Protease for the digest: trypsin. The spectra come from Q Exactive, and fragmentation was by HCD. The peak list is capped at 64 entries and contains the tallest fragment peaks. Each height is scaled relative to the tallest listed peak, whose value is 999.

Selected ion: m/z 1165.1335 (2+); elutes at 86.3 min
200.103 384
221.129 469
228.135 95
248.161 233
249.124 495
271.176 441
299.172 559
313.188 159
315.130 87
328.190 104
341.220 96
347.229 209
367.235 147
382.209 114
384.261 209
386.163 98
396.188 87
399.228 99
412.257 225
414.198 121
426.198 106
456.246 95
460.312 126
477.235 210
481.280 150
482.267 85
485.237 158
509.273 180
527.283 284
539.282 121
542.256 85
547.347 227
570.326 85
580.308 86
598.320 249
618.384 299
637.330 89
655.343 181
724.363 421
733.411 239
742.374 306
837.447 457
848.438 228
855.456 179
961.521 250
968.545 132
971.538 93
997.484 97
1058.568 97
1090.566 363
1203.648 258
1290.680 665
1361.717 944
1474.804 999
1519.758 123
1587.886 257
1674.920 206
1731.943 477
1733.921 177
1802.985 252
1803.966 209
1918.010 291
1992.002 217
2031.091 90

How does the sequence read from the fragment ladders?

Precursor: m/z 1165.1335; charge: 2+; neutral mass: 2328.252 Da.

y-ion ladder, read starting at the C-terminus, from H2O plus a proton (19.018):
y2 248.161: +229.143 = perhaps K + T (order unknown)
y3 347.229: +99.068 = V
y4 460.312: +113.083 = L/I
y5 547.347: +87.035 = S
y6 618.384: +71.037 = A
y7 733.411: +115.027 = D
y8 848.438: +115.027 = D
y9 961.521: +113.083 = L/I
y10 1090.566: +129.045 = E
y11 1203.648: +113.082 = L/I
y12 1290.680: +87.032 = S
y13 1361.717: +71.037 = A
y14 1474.804: +113.087 = L/I
y15 1587.886: +113.082 = L/I
y16 1674.920: +87.034 = S
y17 1731.943: +57.023 = G
y18 1802.985: +71.042 = A
y19 1918.010: +115.025 = D
y20 2031.091: +113.081 = L/I
Mass difference, last y ion to MH+: 298.17 = residues left unassigned

The b-ion series, read from the N-terminus, with a start of 1.007 (one proton):
b? 200.103: +199.096 = perhaps A + Q (order unknown)
b? 299.172: +99.069 = V
b? 412.257: +113.085 = L/I
b? 527.283: +115.026 = D
b? 598.320: +71.037 = A
b? 655.343: +57.023 = G
b? 742.374: +87.031 = S
b? 855.456: +113.082 = L/I
b? 968.545: +113.089 = L/I

That gives <199.096>VLDAGSLLASLELDDASLV<229.143>; these steps do not settle the rest. L is written for L/I.

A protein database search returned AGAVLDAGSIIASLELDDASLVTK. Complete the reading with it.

AGA accounts for the 199.096 gap (calc. 199.096).
TK accounts for the 229.143 gap (calc. 229.143).
The peptide's calculated mass is 2328.242 Da.

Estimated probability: 99%
Matched peaks: 200.103 b3; 228.135 internal GAV; 248.161 y2; 271.176 a4; 299.172 b4; 328.190 internal VLD; 341.220 internal GAVL; 347.229 y3; 384.261 a5; 399.228 internal AVLD; 412.257 b5; 460.312 y4; 509.273 b6-18; 527.283 b6; 547.347 y5; 570.326 a7; 580.308 b7-18; 598.320 b7; 618.384 y6; 637.330 b8-18; 655.343 b8; 724.363 b9-18; 733.411 y7; 742.374 b9; 837.447 b10-18; 848.438 y8; 855.456 b10; 961.521 y9; 968.545 b11; 1090.566 y10; 1203.648 y11; 1290.680 y12; 1361.717 y13; 1474.804 y14; 1587.886 y15; 1674.920 y16; 1731.943 y17; 1802.985 y18; 1918.010 y19; 2031.091 y20